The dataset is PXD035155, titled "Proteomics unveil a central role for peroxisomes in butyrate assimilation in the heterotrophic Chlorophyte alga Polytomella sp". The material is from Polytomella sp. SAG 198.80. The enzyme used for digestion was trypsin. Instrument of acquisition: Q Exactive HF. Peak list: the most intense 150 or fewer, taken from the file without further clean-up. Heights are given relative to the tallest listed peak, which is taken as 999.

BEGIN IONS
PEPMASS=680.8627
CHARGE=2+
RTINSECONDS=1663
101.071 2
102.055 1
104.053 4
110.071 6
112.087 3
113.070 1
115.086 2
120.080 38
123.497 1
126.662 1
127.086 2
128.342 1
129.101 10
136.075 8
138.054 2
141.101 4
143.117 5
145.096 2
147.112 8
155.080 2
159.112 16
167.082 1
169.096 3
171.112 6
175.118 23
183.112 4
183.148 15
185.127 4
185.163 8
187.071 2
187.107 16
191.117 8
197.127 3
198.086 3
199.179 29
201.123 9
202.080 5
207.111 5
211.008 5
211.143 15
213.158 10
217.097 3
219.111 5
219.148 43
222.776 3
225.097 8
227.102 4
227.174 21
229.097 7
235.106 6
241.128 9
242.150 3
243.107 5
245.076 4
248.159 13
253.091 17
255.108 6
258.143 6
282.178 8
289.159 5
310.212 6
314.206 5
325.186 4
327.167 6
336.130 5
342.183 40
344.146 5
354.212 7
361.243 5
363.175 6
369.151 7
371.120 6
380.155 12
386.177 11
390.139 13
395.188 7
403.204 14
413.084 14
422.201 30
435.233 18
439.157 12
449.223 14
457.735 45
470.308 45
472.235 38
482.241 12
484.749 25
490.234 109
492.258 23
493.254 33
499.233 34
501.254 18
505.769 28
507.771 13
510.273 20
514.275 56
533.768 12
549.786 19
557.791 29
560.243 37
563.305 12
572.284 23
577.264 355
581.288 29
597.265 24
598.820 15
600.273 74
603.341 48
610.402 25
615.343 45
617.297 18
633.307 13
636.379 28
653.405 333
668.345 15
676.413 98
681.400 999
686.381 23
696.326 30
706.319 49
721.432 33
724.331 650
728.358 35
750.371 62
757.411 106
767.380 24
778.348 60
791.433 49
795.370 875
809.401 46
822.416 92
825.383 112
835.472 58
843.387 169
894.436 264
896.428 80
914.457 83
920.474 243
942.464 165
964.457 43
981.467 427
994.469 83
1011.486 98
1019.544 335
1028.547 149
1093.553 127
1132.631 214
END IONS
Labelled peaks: 175.118 -> y1 +R, 435.233 -> y3 +YP, 676.413 -> y5 +LK, 791.433 -> y6 +D, 920.474 -> y7 +E, 1019.544 -> y8 +V, 510.273 -> y8^2, 1132.631 -> y9 +I, 615.343 -> y10^2 +P, 229.097 -> b2 +MP, 342.183 -> b3 +I, 102.055 -> immonium E, 104.053 -> immonium M, 112.087 -> immonium R-NH3, 136.075 -> immonium Y
Candidate sequences: {"MPIVEDLKYPR": 0.99}
Matched intensity: 13% | Bond coverage: 8 of 10 | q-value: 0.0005 | Source protein: RmlD-like substrate binding domain-containing protein (PPAR00522_LOCUS10480, A0A7S0YFU6) | Residues: 160-170 | Measured neutral mass: 1359.711 Da
Apparently also in the isolation window: FVDHTKDVLSVAFSSNNR/3 at m/z 679.34, with 289.159 -> y2, 403.204 -> y3, 490.234 -> y4, 577.264 -> y5, 600.273 -> b5, 724.331 -> y6, 795.370 -> y7, 843.387 -> b7, 894.436 -> y8, 942.464 -> b8, 981.467 -> y9